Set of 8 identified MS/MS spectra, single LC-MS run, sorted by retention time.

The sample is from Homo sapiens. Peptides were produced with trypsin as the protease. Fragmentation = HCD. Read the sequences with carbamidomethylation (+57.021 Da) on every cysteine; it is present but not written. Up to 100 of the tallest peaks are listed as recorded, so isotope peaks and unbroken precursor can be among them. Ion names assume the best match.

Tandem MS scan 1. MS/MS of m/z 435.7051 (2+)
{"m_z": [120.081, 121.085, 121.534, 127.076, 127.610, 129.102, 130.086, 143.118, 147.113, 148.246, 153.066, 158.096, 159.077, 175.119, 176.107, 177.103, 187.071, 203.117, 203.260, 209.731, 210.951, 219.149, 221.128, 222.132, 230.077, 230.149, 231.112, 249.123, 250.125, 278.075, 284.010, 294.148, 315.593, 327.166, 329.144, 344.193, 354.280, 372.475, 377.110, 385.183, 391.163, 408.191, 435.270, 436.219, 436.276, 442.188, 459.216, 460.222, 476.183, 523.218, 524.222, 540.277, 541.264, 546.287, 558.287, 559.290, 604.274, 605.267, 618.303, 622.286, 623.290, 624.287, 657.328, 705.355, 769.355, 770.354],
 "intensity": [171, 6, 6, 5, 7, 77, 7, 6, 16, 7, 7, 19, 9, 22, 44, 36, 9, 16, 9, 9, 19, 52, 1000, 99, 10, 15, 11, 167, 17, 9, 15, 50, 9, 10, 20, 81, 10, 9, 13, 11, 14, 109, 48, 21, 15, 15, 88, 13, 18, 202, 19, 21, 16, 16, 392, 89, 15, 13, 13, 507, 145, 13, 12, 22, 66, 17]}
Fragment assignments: y1 (147.113) | y2 (294.148) | y3 (408.191) | y4 (523.218) | y5 (622.286) | y6 (769.355) | y6++ (385.183) | b2 (249.123) | y1-H2O (129.102) | y1-NH3 (130.086) | y2-CH4SO (230.149) | y3-CH4SO (344.193) | y3-NH3 (391.163) | y4-CH4SO (459.216) | y5-CH4SO (558.287) | y5-H2O (604.274) | y6-CH4SO (705.355) | b2-H2O (231.112) | a2 (221.128) | internal-DN (230.077) | internal-VDN (329.144) | internal-DNM(ox) (377.110) | internal-VDNM(ox) (476.183) | imm. F (120.081) | imm. F iso1 (121.085) | a2 iso1 (222.132) | b2 iso1 (250.125) | y4-CH4SO iso1 (460.222) | y4 iso1 (524.222) | y5-CH4SO iso1 (559.290) | y5 iso1 (623.290) | y6 iso1 (770.354)
Top hit: TFVDNM(ox)K - 99%
Theoretical neutral mass: 869.3953 Da; Mass error: +0.4 ppm; Share of listed intensity explained: 86%

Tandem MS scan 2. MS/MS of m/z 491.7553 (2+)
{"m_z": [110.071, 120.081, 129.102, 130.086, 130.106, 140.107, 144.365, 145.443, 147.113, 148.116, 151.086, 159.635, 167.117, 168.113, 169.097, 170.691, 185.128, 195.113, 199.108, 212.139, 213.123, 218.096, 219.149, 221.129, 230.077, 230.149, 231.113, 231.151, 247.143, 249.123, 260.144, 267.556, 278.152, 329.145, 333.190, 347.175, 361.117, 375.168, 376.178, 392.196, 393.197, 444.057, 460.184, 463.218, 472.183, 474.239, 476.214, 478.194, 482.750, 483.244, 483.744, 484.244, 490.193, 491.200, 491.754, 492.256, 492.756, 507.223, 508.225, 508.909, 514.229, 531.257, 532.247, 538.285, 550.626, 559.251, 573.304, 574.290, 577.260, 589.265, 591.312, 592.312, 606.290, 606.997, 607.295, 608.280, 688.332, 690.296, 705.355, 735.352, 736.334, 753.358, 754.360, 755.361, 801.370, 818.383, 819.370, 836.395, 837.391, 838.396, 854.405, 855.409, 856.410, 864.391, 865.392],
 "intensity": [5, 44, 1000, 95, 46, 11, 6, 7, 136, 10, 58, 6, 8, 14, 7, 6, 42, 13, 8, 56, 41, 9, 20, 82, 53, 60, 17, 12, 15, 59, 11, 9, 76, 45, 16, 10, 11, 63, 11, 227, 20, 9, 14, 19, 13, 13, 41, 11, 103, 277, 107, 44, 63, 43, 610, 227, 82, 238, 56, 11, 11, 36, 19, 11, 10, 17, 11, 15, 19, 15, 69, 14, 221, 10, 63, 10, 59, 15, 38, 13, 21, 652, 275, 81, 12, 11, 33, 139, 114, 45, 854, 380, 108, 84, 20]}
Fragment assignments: y1 (147.113) | y2 (278.152) | y3 (392.196) | y4 (507.223) | y5 (606.290) | y6 (753.358) | y7 (854.405) | b2 (230.149) | b5 (591.312) | b6 (705.355) | b7 (836.395) | y1-H2O (129.102) | y1-NH3 (130.086) | y2-H2O (260.144) | y3-NH3 (375.168) | y5-NH3 (589.265) | y6-H2O (735.352) | y6-NH3 (736.334) | b2-H2O (212.139) | b2-NH3 (213.123) | b5-H2O (573.304) | b5-NH3 (574.290) | b6-NH3 (688.332) | b7-H2O (818.383) | b7-NH3 (819.370) | p-H2O++ (482.750) | p-NH3++ (483.244) | p++ (491.754) | internal-FV-CO (219.149) | internal-TF-CO (221.129) | internal-DN (230.077) | internal-TF-H2O (231.113) | internal-FV (247.143) | internal-TF (249.123) | internal-VDN (329.145) | internal-DNM (361.117) | internal-VDNM (460.184) | internal-TFVD (463.218) | internal-FVDN (476.214) | imm. F (120.081) | y1-H2O iso1 (130.106) | y1 iso1 (148.116) | b2 iso1 (231.151) | y3 iso1 (393.197) | p-NH3++ iso1 (483.744) | p-NH3++ iso2 (484.244) | p++ iso1 (492.256) | p++ iso2 (492.756) | y4 iso1 (508.225) | b5 iso1 (592.312) | y5 iso1 (607.295) | y6 iso1 (754.360) | y6 iso2 (755.361) | b7 iso1 (837.391) | b7 iso2 (838.396) | y7 iso1 (855.409) | y7 iso2 (856.410)
Top hit: KTFVDNMK - 99%
Theoretical neutral mass: 981.4954 Da; Mass error: +0.7 ppm; Share of listed intensity explained: 91%

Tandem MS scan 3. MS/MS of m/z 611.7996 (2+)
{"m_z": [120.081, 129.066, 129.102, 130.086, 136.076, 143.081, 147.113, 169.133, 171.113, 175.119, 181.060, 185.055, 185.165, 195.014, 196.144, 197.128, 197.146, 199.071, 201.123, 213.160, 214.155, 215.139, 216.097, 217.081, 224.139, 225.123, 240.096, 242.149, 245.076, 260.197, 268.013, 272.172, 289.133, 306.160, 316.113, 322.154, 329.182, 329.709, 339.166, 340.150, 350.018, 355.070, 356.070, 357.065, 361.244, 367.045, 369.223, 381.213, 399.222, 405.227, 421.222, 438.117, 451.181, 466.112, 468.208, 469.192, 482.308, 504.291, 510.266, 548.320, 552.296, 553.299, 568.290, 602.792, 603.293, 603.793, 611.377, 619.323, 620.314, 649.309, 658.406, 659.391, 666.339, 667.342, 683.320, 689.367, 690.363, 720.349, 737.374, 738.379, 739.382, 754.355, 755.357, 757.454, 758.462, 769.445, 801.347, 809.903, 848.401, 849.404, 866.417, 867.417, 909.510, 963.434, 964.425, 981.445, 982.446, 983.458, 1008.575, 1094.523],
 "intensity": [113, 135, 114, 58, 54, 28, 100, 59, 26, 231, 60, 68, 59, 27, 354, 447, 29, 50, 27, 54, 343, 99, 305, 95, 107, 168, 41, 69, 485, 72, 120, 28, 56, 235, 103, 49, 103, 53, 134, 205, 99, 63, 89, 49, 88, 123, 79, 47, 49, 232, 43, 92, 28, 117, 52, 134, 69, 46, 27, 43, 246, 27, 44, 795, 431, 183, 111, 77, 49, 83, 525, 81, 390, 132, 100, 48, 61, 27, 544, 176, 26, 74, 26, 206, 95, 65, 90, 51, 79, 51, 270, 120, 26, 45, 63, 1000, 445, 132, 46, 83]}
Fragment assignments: y1 (175.119) | y2 (306.160) | y3 (405.227) | y4 (552.296) | y5 (666.339) | y6 (737.374) | y7 (866.417) | y8 (981.445) | y9 (1094.523) | b2 (242.149) | y2-NH3 (289.133) | y5-NH3 (649.309) | y6-NH3 (720.349) | y7-H2O (848.401) | y8-H2O (963.434) | y8-NH3 (964.425) | b2-H2O (224.139) | b2-NH3 (225.123) | b3-H2O (339.166) | b3-NH3 (340.150) | b4-H2O (468.208) | b4-NH3 (469.192) | b7-NH3 (801.347) | a2 (214.155) | a3 (329.182) | p-H2O++ (602.792) | internal-DE-CO (217.081) | internal-DE (245.076) | internal-DEA (316.113) | imm. F (120.081) | y4 iso1 (553.299) | p-H2O++ iso1 (603.293) | p-H2O++ iso2 (603.793) | y5 iso1 (667.342) | y6 iso1 (738.379) | y6 iso2 (739.382) | y7-H2O iso1 (849.404) | y7 iso1 (867.417) | y8 iso1 (982.446) | y8 iso2 (983.458)
Top hit: QIDEANFVMR - 99%
Theoretical neutral mass: 1221.5812 Da; Mass error: +2.8 ppm; Share of listed intensity explained: 61%

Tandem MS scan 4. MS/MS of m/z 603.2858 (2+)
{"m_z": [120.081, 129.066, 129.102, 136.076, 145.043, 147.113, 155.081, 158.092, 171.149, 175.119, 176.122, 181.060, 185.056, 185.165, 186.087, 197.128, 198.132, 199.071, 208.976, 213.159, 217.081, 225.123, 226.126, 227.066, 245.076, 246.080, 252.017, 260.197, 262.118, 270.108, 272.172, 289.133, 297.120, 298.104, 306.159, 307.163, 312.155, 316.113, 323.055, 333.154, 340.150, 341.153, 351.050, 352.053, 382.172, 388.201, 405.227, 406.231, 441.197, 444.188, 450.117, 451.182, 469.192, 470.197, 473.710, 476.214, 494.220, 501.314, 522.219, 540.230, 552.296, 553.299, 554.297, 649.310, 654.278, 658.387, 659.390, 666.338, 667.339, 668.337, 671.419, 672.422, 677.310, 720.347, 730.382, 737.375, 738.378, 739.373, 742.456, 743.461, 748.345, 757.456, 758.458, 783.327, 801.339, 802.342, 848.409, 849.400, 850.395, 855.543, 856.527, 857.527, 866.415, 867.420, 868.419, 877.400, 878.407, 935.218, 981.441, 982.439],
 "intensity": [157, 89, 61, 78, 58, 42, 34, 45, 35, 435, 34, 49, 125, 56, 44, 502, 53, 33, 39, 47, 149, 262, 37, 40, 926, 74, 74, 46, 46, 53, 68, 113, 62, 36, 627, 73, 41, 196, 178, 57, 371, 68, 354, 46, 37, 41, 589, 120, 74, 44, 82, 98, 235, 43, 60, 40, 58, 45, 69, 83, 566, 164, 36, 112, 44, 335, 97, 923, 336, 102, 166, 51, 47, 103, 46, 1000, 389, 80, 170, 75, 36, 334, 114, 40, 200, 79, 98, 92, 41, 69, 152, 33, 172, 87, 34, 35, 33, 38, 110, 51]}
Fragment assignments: y1 (175.119) | y2 (306.159) | y3 (405.227) | y4 (552.296) | y5 (666.338) | y6 (737.375) | y7 (866.415) | y8 (981.441) | b2 (225.123) | b3 (340.150) | b4 (469.192) | b5 (540.230) | b6 (654.278) | b7 (801.339) | y1-NH3 (158.092) | y2-NH3 (289.133) | y3-NH3 (388.201) | y5-NH3 (649.310) | y6-NH3 (720.347) | y7-H2O (848.409) | b4-H2O (451.182) | b5-H2O (522.219) | b7-H2O (783.327) | a2 (197.128) | a3 (312.155) | a4 (441.197) | internal-AN (186.087) | internal-DE-CO (217.081) | internal-DE-H2O (227.066) | internal-DE (245.076) | internal-NF (262.118) | internal-DEA-H2O (298.104) | internal-DEA (316.113) | internal-ANF (333.154) | imm. F (120.081) | y1 iso1 (176.122) | a2 iso1 (198.132) | b2 iso1 (226.126) | internal-DE iso1 (246.080) | y2 iso1 (307.163) | b3 iso1 (341.153) | y3 iso1 (406.231) | b4 iso1 (470.197) | y4 iso1 (553.299) | y4 iso2 (554.297) | y5 iso1 (667.339) | y5 iso2 (668.337) | y6 iso1 (738.378) | b7 iso1 (802.342) | y7 iso1 (867.420) | y7 iso2 (868.419) | y8 iso1 (982.439)
Top hit: (pyro)-QIDEANFVMR - 99%
Theoretical neutral mass: 1204.5547 Da; Mass error: +2.0 ppm; Share of listed intensity explained: 72%

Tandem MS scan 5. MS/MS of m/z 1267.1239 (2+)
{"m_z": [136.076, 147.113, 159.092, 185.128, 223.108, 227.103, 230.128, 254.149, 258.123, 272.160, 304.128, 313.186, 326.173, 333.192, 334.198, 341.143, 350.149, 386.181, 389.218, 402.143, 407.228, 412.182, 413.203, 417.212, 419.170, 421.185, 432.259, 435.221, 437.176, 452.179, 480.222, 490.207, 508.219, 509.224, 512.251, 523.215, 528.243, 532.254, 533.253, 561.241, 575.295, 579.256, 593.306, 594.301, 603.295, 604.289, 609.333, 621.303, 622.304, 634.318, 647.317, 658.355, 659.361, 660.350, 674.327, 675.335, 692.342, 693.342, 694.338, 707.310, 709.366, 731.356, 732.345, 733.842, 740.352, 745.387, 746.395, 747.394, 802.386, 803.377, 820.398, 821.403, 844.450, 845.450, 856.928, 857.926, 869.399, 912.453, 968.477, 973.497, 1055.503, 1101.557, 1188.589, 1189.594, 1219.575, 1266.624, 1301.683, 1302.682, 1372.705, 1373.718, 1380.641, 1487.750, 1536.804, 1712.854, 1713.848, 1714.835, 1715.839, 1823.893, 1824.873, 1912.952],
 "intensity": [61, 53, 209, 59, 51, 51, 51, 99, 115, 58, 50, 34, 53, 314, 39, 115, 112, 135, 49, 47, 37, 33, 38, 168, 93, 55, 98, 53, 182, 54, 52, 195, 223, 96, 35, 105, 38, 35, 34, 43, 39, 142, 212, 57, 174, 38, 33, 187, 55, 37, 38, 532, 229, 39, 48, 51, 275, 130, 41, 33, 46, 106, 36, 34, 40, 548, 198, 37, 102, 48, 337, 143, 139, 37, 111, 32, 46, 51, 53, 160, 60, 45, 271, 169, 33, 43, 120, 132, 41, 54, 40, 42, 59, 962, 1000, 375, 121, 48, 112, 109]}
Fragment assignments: y1 (147.113) | y2 (333.192) | y3 (432.259) | y5 (658.355) | y6 (745.387) | y7 (844.450) | y8 (973.497) | y9 (1101.557) | y10 (1188.589) | y11 (1301.683) | y12 (1372.705) | y15 (1712.854) | y15++ (856.928) | b2 (185.128) | b3 (272.160) | b4 (435.221) | b5 (621.303) | b6 (692.342) | b7 (820.398) | y16-NH3 (1823.893) | b3-H2O (254.149) | b4-H2O (417.212) | b5-H2O (603.295) | b6-H2O (674.327) | b7-H2O (802.386) | b7-NH3 (803.377) | a4 (407.228) | a5 (593.306) | p++ (1266.624) | internal-PE (227.103) | internal-WA-CO (230.128) | internal-WA (258.123) | internal-PEV (326.173) | internal-PQD (341.143) | internal-YW (350.149) | internal-WAQ (386.181) | internal-PQDA (412.182) | internal-EVSP (413.203) | internal-YWA (421.185) | internal-ASYW (508.219) | internal-PEVW (512.251) | imm. Y (136.076) | imm. W (159.092) | y2 iso1 (334.198) | internal-ASYW iso1 (509.224) | b5 iso1 (622.304) | y5 iso1 (659.361) | b6-H2O iso1 (675.335) | b6 iso1 (693.342) | y6 iso1 (746.395) | y6 iso2 (747.394) | b7 iso1 (821.403) | y7 iso1 (845.450) | y10 iso1 (1189.594) | y11 iso1 (1302.682) | y12 iso1 (1373.718) | y15 iso1 (1713.848)
Top hit: LASYWAQPQDALSQEVSPEVWK selected as M+1 - 90%
Theoretical neutral mass: 2531.2333 Da; Share of listed intensity explained: 75%

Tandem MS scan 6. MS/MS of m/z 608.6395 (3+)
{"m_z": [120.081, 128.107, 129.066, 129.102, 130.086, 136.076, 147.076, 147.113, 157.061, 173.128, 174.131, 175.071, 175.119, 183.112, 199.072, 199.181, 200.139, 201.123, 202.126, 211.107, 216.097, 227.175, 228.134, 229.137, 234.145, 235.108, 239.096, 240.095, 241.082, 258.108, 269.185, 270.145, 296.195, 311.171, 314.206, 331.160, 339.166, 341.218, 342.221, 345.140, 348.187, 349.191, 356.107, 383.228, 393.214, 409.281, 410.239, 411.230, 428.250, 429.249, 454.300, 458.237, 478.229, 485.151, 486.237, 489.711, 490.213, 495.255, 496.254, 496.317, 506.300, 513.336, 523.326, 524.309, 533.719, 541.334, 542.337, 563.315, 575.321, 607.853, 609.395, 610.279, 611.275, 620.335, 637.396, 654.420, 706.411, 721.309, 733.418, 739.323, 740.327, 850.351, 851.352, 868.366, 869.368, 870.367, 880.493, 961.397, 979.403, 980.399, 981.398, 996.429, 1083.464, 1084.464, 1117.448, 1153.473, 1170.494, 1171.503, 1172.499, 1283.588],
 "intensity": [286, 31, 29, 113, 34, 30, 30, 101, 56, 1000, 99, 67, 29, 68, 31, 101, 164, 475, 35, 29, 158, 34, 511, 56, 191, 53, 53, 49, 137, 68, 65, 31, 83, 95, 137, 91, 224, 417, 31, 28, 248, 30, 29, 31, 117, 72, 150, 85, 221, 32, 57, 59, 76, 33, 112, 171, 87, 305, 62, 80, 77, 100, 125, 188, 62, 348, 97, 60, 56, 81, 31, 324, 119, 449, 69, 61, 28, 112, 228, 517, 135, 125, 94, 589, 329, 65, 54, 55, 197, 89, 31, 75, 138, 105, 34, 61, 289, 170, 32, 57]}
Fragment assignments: y1 (147.113) | y2 (234.145) | y3 (348.187) | y4 (495.255) | y5 (610.279) | y6 (739.323) | y7 (868.366) | y8 (996.429) | y9 (1083.464) | y10 (1170.494) | y11 (1283.588) | b2 (201.123) | b3 (314.206) | b4 (428.250) | b5 (541.334) | b6 (654.420) | y1-H2O (129.102) | y1-NH3 (130.086) | y3-NH3 (331.160) | y4-NH3 (478.229) | y6-H2O (721.309) | y7-H2O (850.351) | y8-NH3 (979.403) | y8-H2O++ (489.711) | y9-NH3++ (533.719) | y10-NH3 (1153.473) | b2-H2O (183.112) | b3-H2O (296.195) | b4-H2O (410.239) | b4-NH3 (411.230) | b5-H2O (523.326) | b5-NH3 (524.309) | b6-NH3 (637.396) | a2 (173.128) | a5 (513.336) | internal-SS-CO (147.076) | internal-SS-H2O (157.061) | internal-SS (175.071) | internal-LL-CO (199.181) | internal-LN-CO (200.139) | internal-SQ (216.097) | internal-LL (227.175) | internal-LN (228.134) | internal-QE (258.108) | internal-LLN (341.218) | internal-SQE (345.140) | internal-LLNL (454.300) | imm. F (120.081) | a2 iso1 (174.131) | b2 iso1 (202.126) | internal-LN iso1 (229.137) | internal-LLN iso1 (342.221) | y3 iso1 (349.191) | b4 iso1 (429.249) | y8-H2O++ iso1 (490.213) | y4 iso1 (496.254) | b5 iso1 (542.337) | y6 iso1 (740.327) | y7-H2O iso1 (851.352) | y7 iso1 (869.368) | y7 iso2 (870.367) | y8-NH3 iso1 (980.399) | y8-NH3 iso2 (981.398) | y9 iso1 (1084.464) | y10 iso1 (1171.503) | y10 iso2 (1172.499)
Top hit: SLLNLLSSQEEDFNSK - 99%
Theoretical neutral mass: 1822.8949 Da; Mass error: +1.0 ppm; Share of listed intensity explained: 80%

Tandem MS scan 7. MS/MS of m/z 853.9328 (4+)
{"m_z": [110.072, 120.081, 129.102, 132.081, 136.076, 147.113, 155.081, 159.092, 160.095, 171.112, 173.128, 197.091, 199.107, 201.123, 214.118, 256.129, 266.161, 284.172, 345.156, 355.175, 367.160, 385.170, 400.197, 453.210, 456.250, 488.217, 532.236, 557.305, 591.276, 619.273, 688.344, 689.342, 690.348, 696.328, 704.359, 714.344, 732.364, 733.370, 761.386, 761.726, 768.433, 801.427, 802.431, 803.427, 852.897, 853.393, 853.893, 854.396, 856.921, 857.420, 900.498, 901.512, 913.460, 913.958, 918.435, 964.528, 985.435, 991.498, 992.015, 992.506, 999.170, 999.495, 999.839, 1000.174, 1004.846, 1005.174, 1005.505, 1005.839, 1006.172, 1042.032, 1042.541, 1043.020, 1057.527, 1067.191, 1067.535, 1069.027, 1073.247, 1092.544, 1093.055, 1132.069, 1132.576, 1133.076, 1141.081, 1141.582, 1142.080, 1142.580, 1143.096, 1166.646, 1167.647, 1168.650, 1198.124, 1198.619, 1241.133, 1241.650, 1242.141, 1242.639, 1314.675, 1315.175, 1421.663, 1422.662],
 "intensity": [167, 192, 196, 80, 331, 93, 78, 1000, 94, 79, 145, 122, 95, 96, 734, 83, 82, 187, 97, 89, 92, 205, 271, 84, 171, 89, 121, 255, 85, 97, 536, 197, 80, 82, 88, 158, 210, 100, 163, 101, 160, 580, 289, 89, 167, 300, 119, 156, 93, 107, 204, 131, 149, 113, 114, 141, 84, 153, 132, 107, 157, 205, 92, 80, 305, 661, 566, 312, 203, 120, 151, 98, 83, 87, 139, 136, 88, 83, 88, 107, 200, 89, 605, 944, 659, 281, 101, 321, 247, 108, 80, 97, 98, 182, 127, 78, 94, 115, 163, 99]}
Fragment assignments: y1 (147.113) | y2 (284.172) | y4 (456.250) | y5 (557.305) | y6 (688.344) | y7 (801.427) | y8 (900.498) | y12 (1421.663) | y14++ (856.921) | y15++ (913.460) | y17++ (991.498) | y18++ (1042.032) | y19++ (1092.544) | y20++ (1141.081) | y22++ (1241.133) | y23++ (1314.675) | y27+++ (1004.846) | b2 (214.118) | b3 (400.197) | y1-H2O (129.102) | y2-H2O (266.161) | y20-H2O++ (1132.069) | y20-NH3++ (1132.576) | b2-NH3 (197.091) | internal-PG (155.081) | internal-PT-CO (171.112) | internal-SL-CO (173.128) | internal-PT (199.107) | internal-SL (201.123) | internal-PGT (256.129) | internal-PGTE (385.170) | internal-PGTEFS (619.273) | imm. H (110.072) | imm. F (120.081) | imm. Y (136.076) | imm. W (159.092) | imm. W iso1 (160.095) | y6 iso1 (689.342) | y6 iso2 (690.348) | y7 iso1 (802.431) | y14++ iso1 (857.420) | y15++ iso1 (913.958) | y27+++ iso1 (1005.174) | y27+++ iso2 (1005.505) | y27+++ iso3 (1005.839) | y18++ iso1 (1042.541) | y19++ iso1 (1093.055) | y20-NH3++ iso1 (1133.076) | y20++ iso1 (1141.582) | y20++ iso2 (1142.080) | y20++ iso3 (1142.580) | y23++ iso1 (1315.175) | y12 iso1 (1422.662)
Top hit: VNWPGTEFSLPTTGVLYKEDNYVIMTTAHK selected as M+1 - 90%
Theoretical neutral mass: 3410.6857 Da; Share of listed intensity explained: 68%

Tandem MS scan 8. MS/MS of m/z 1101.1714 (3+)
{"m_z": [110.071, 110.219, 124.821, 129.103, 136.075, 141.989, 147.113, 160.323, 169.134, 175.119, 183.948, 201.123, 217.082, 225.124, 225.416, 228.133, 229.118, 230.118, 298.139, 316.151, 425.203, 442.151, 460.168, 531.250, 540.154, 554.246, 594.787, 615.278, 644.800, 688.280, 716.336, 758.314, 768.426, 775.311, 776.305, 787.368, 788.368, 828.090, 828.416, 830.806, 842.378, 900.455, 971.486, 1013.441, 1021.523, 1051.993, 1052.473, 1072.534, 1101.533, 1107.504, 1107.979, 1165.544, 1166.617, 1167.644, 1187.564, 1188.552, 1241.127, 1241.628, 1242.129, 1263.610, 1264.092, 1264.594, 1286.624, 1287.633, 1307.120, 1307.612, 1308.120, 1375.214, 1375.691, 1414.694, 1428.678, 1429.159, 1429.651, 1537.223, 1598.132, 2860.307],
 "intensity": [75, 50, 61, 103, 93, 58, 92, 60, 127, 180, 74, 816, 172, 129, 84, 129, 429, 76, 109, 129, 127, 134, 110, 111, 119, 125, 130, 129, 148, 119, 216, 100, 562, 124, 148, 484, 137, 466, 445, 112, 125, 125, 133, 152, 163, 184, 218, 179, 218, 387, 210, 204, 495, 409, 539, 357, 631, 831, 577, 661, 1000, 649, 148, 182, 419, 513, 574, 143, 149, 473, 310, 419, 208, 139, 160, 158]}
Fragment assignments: y1 (175.119) | y5 (615.278) | y6 (716.336) | y7 (787.368) | y8 (900.455) | y9 (971.486) | y10 (1072.534) | y11 (1187.564) | y12 (1286.624) | y13 (1414.694) | y19++ (1051.993) | y21++ (1165.544) | y23++ (1263.610) | y24++ (1307.120) | y27++ (1428.678) | b2 (229.118) | b3 (316.151) | b7 (688.280) | b8 (775.311) | y20-NH3++ (1107.504) | b3-H2O (298.139) | b11-H2O (1052.473) | a2 (201.123) | internal-SE (217.082) | internal-VQ (228.133) | internal-QSDE (460.168) | imm. H (110.071) | y7 iso1 (788.368) | y12 iso1 (1287.633) | y24++ iso1 (1307.612) | y24++ iso2 (1308.120)
Top hit: DISEGGESPVVQSDEEEVQVDTALATSHTDR selected as M+1 - 90%
Theoretical neutral mass: 3299.4913 Da; Share of listed intensity explained: 44%